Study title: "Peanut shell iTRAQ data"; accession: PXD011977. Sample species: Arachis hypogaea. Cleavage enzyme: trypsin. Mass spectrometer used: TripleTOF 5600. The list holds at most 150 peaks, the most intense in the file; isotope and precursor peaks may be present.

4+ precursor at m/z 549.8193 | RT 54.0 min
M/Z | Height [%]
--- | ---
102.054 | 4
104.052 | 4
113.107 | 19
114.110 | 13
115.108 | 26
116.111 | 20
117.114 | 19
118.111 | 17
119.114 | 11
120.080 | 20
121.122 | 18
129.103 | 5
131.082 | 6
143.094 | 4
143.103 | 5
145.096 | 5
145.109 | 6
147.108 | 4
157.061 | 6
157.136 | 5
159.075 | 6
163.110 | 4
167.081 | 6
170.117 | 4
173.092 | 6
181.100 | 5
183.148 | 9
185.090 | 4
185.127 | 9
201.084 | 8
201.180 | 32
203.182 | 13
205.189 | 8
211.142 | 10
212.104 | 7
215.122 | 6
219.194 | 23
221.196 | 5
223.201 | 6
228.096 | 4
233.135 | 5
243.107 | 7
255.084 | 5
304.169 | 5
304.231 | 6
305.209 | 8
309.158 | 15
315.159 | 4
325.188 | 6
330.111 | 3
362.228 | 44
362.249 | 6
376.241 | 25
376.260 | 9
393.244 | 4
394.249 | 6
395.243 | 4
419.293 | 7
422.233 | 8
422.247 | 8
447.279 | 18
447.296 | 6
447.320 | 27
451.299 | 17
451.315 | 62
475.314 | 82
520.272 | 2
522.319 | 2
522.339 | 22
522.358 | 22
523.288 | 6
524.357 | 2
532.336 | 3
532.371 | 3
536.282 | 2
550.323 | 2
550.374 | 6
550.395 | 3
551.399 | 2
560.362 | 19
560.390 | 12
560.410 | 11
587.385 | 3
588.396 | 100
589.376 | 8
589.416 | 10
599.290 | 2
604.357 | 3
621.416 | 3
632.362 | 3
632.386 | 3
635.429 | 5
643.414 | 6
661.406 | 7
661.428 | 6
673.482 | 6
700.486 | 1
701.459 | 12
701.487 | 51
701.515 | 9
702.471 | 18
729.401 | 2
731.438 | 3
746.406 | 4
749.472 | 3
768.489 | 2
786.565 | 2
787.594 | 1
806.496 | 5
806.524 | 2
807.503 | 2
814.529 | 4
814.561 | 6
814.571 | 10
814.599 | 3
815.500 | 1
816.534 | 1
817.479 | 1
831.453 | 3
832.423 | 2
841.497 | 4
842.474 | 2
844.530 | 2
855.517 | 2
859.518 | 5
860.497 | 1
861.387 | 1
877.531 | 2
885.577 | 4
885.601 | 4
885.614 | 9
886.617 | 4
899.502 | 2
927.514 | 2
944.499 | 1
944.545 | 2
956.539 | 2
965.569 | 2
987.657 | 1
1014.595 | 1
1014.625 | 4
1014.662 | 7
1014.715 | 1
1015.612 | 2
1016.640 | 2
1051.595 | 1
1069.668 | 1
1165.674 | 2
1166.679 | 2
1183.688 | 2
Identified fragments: 102.054 E immonium; 104.052 M immonium; 113.107 tag reporter; 114.110 tag reporter; 115.108 tag reporter; 116.111 tag reporter; 117.114 tag reporter; 118.111 tag reporter; 119.114 tag reporter; 121.122 tag reporter; 159.075 int. SA; 173.092 int. AE-CO; 185.127 int. LA; 201.084 int. AE; 243.107 int. AGN; 305.209 cleaved tag; 362.228 b1; 395.243 y5-NH3²⁺; 447.320 a2; 451.315 y1; 475.314 b2; 522.358 y2; 560.410 a3; 588.396 b3; 635.429 y3; 673.482 a4; 701.487 b4; 749.472 y4; 786.565 a5; 806.496 y5; 807.503 y5 M+1; 814.571 b5; 860.497 y6-NH3; 877.531 y6; 885.614 b6; 886.617 b6 M+1; 1014.662 b7; 1051.595 y8
Assignment: (itraq8)-GLLLLAEMSSAGNLAK(itraq8) (confident)
Error: -14.9 ppm; Backbone bonds with an ion: 14 of 15; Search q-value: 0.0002; Observed mass: 2195.248 Da; Order not fixed by the main ion series: none